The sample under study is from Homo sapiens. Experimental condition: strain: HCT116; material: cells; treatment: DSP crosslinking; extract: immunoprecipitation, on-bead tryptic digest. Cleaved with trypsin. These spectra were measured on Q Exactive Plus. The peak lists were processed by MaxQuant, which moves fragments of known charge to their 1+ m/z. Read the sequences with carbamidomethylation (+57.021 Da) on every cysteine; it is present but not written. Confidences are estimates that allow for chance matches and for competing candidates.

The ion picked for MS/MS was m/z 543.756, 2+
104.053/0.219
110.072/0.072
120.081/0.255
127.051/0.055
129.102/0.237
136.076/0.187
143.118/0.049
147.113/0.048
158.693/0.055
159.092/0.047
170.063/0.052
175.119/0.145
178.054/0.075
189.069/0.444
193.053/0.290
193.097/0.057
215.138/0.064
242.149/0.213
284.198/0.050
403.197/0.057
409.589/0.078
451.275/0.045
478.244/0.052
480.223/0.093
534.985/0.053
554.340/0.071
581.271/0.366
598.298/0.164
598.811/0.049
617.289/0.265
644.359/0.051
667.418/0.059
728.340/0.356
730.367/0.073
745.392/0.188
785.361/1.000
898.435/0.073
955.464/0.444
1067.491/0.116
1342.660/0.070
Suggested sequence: MGLGFTSSMR
ID confidence: high, 99%
Other contenders: none in contention
Modified residues: none; Formula: C45H75N13O14S2; Matched intensity: 54%; Bonds covered: 7 of 9; Protein match: Arginine/serine-rich coiled-coil protein 2 (RSRC2, Q7L4I2); Location: 420-429; Organism: Homo sapiens; Cleavage: one end was not made by the enzyme; Residues the ladder does not order: S7-M9
Assigned peaks:
104.053 immonium M
120.081 immonium F
175.119 y1
189.069 b2
478.244 y9++
480.223 y4
581.271 y5
728.340 y6
785.361 y7
898.435 y8
955.464 y9